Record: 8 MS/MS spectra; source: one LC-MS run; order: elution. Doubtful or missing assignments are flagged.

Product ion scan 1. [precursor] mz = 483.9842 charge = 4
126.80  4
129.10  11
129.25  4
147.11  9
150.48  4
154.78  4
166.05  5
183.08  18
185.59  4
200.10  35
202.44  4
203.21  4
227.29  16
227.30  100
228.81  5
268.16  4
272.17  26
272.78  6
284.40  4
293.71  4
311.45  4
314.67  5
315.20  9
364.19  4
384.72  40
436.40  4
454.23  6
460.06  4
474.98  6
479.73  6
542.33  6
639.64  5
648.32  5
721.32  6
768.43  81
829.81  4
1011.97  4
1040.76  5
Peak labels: -
Peptide: no peptide assigned

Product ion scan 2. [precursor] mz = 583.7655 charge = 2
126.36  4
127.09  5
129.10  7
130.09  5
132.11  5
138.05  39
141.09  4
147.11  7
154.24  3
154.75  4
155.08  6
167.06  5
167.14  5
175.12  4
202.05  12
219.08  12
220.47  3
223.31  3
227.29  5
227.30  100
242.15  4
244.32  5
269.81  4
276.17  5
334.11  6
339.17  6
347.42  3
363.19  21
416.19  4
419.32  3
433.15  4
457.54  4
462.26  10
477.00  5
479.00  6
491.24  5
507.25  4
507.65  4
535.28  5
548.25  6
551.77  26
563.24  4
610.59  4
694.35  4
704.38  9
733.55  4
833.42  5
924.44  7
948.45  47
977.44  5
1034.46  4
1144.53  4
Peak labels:
ion	m/z
y8	948.45
prec-64(2+)	551.77
y3	363.19
b2	219.08
y4	462.26
y6	704.38
y1	147.11
y1-18	129.10
y9(2+)	548.25
b2-64	155.08
b3	334.11
y1-17	130.09
y7	833.42
Peptide: AM(+15.99)DEEIVSEK (99%)
Precursor mass error: -0.7 ppm
Organism: Homo sapiens

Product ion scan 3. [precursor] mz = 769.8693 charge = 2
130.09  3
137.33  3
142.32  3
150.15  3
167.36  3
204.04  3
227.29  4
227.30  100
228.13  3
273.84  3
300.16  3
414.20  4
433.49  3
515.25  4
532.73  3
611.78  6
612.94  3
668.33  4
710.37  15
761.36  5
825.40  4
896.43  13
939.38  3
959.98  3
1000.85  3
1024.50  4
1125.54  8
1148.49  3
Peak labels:
ion	m/z
y6	710.37
y8	896.43
y10	1125.54
y11-17(2+)	611.78
prec-17(2+)	761.36
y7	825.40
b5	515.25
y12-17(2+)	668.33
b4	414.20
y9	1024.50
b3	300.16
y1-17	130.09
Peptide: ADINTQADPYTTTK (90%)
Precursor mass error: -1.3 ppm
Organism: Homo sapiens

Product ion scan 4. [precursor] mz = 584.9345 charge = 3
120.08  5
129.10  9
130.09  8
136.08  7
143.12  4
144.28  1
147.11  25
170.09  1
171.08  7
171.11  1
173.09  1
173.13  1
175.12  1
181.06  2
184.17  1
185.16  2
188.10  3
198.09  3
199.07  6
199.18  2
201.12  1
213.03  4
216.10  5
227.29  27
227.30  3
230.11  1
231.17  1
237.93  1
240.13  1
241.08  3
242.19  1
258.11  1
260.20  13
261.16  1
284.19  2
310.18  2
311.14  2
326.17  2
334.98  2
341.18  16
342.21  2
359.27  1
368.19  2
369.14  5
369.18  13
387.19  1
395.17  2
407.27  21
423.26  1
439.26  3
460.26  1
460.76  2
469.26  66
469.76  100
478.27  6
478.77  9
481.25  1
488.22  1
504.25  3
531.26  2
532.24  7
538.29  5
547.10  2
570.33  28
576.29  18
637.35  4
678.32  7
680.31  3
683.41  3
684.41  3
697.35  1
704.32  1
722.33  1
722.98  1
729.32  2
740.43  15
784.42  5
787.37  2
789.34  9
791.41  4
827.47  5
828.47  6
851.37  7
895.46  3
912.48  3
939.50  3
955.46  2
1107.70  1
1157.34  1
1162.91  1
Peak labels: -
Peptide: no peptide assigned
Several fragments fit a peptide of similar m/z: QEQFVDLYK, charge 2, m/z 585.30; its peaks: y1 147.11, b2 258.11, y2 310.18, y3 423.26, y4 538.29, y5 637.35, y6 784.42, y7 912.48

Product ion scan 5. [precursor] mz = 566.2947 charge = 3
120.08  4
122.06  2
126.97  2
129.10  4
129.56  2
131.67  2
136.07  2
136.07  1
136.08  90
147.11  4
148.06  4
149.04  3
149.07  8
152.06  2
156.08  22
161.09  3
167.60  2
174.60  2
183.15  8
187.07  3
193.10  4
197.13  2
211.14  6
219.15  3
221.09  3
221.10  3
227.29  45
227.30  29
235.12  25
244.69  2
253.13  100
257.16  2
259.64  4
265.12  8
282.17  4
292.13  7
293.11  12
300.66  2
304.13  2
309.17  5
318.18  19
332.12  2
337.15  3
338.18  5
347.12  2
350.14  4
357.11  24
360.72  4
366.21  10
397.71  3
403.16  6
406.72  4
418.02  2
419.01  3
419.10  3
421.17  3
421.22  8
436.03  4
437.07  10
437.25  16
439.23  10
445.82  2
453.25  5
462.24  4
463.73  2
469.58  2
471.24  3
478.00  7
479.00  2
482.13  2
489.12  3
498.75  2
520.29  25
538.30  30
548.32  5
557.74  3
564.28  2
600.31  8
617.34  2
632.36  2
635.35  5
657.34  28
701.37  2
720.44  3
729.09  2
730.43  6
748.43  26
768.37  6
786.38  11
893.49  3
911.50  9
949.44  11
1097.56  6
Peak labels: -
Peptide: not identified

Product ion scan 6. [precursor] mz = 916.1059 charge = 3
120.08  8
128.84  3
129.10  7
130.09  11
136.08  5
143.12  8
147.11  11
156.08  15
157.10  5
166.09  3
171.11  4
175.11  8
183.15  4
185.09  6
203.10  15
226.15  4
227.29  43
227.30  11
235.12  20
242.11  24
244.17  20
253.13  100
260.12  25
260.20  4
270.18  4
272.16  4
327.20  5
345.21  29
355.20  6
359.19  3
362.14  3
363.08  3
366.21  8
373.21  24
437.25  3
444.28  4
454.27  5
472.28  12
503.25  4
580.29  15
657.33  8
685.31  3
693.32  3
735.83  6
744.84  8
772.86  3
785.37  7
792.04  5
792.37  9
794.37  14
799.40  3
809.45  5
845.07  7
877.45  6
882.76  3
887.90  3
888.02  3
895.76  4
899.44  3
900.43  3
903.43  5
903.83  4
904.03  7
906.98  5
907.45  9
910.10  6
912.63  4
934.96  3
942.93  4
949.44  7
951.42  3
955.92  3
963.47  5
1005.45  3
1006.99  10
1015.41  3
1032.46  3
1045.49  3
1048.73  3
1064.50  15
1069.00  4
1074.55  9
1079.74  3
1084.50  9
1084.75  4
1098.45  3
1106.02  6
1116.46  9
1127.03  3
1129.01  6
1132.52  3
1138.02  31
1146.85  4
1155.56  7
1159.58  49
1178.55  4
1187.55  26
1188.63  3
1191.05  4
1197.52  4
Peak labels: -
Peptide: unknown

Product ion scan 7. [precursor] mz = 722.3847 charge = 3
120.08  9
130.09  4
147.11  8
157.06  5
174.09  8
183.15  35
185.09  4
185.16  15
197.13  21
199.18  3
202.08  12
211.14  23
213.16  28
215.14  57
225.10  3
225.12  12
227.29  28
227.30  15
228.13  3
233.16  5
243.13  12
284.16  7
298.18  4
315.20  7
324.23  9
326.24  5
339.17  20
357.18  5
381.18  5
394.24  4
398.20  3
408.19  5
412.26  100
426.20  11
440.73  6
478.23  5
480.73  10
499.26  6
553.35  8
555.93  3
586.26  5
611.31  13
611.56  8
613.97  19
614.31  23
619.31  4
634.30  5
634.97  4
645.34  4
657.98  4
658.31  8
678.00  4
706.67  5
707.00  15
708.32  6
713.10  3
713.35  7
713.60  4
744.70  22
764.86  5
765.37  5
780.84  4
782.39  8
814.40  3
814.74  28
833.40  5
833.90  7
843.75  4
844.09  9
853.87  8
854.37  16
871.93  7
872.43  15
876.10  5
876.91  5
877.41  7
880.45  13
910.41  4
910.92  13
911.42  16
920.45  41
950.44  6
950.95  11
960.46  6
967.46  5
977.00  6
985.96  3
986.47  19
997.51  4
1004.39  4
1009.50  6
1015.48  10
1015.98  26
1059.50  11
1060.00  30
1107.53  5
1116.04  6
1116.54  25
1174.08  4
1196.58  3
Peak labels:
ion	m/z
y16(2+)	920.45
b2	213.16
y16(3+) isotope	614.31
y16(3+)	613.97
a2	185.16
y8	880.45
y5	553.35
y15(2+)	871.93
y17(2+)	977.00
y8(2+)	440.73
y9	1009.50
b3	326.24
y14-18(2+)	814.40
Peptide: VLLPPEALHWEPDDAPIPR (90%)
Precursor mass error: +0.3 ppm
Organism: Homo sapiens
Apparently also in the isolation window: ELNSPILFAFSHLESSDGEAGRDPPAK, charge 4, m/z 721.86; its peaks: y1 147.11, b2 243.13, y3 315.20, b3 357.18, y4 412.26, y10 997.51

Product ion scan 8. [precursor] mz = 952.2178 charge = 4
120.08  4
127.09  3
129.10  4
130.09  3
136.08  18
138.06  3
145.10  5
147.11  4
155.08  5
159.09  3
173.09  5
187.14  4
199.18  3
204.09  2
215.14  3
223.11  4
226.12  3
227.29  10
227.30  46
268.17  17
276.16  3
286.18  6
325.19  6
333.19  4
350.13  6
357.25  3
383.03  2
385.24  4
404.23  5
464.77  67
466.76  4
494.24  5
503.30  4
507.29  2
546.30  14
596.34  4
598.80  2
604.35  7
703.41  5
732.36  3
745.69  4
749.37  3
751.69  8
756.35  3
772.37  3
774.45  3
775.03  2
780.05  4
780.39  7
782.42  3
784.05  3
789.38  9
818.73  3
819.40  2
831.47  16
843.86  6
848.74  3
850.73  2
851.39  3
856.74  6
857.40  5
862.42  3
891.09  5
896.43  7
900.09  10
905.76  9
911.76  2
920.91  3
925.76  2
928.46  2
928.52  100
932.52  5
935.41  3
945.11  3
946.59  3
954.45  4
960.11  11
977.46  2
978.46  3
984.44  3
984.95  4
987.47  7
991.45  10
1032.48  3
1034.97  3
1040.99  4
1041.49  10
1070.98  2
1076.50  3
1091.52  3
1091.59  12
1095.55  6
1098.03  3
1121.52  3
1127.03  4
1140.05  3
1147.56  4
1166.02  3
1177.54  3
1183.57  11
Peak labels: -
Peptide: not identified

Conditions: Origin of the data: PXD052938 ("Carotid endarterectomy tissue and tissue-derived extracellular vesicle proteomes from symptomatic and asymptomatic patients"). The sample comes from Homo sapiens. The proteins were cleaved with trypsin. Instrument: Orbitrap Exploris 480, HCD.